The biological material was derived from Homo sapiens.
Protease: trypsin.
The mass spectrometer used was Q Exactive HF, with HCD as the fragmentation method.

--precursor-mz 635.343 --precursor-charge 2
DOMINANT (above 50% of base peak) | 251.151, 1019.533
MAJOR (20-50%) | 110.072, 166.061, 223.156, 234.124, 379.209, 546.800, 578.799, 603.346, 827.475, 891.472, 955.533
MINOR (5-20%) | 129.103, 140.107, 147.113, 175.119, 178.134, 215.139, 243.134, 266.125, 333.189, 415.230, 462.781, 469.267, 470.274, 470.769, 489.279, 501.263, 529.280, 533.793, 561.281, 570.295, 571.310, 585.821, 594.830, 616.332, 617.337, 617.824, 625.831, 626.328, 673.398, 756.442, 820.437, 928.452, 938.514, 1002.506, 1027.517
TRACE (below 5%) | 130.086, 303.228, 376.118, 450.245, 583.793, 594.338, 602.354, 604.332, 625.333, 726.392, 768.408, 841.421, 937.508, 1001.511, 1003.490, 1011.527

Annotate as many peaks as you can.
175.119 y1
333.189 y3
489.279 y5
673.398 y6
820.437 y7
891.472 y8
1019.533 y9
578.799 y10(2+)
251.151 b2
379.209 b3
450.245 b4
415.230 y4-NH3
756.442 y7-CH4SO
827.475 y8-CH4SO
955.533 y9-CH4SO
1002.506 y9-NH3
501.263 y9-H2O(2+)
546.800 y10-CH4SO(2+)
223.156 a2
603.346 precursor-CH4SO(2+)
266.125 internal HQ
110.072 immonium H

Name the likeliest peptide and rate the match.
1. LHQAM[Oxidation]K[Propionyl]GVGTR - 0.90

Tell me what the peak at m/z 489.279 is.
The annotation at m/z 489.279 is y5, which stands for the last 5 residues (GVGTR), charge 1+.

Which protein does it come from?
Annexin A1 (ANXA1, P04083), residues 282 to 292.

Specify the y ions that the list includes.
y1, y3, y5, y6, y7, y8, y9 and y10.